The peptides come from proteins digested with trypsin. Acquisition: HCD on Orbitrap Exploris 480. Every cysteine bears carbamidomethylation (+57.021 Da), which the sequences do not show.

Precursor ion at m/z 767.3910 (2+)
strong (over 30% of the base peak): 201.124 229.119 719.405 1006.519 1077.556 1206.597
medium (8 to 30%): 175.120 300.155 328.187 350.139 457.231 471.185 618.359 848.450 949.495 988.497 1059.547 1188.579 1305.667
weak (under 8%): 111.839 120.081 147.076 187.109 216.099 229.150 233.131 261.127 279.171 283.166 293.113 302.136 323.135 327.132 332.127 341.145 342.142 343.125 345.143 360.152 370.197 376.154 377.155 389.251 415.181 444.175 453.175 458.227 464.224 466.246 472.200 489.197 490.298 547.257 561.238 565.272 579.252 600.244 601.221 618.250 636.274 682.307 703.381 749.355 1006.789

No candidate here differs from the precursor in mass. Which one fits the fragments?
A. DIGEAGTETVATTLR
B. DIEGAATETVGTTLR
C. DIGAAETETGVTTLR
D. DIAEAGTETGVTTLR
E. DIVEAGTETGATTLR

E (DIVEAGTETGATTLR). b and y ions that find a matching peak: 6 for A, 6 for B, 5 for C, 6 for D and 14 for E.

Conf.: near certain, 99%
Fragment assignments: 175.12 is y1; 389.25 is y3; 490.30 is y4; 618.36 is y6; 719.41 is y7; 848.45 is y8; 949.50 is y9; 1006.52 is y10; 1077.56 is y11; 1206.60 is y12; 1305.67 is y13; 229.12 is b2; 328.19 is b3; 457.23 is b4; 466.25 is y9-H2O++; 1059.55 is y11-H2O; 1188.58 is y12-H2O; 201.12 is a2; 300.16 is VEA internal